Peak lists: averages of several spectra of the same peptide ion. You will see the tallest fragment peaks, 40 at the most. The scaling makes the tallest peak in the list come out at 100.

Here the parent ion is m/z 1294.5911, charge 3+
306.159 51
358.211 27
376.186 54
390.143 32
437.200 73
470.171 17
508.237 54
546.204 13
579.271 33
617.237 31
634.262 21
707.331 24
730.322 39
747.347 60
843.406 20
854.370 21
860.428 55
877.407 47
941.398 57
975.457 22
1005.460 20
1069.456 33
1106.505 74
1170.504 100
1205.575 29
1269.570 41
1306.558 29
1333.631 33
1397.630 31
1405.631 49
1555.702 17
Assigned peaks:
- y2, 306.159
- y3, 437.200
- y4, 508.237
- y5, 579.271
- y6, 707.331
- y7, 854.370
- y8, 941.398
- y9, 1069.456
- y10, 1170.504
- y11, 1269.570
- y13, 1397.630
- y15, 1555.702
- b8, 877.407
- y9-CH4SO, 1005.460
- y10-CH4SO, 1106.505
- y11-CH4SO, 1205.575
- y13-CH4SO, 1333.631
- int. PFL, 358.211
- int. FID, 376.186
Plausible peptides:
- SGM(ox)N(deam)PFLLDSEDVFIDLLTDSGTGAVTQSM(ox)QAAMMR (90%)
Elemental formula: C163H261N41O60S4
Matched intensity: 68%

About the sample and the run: Sampled organism(s): Escherichia coli. Fragmentation type: HCD.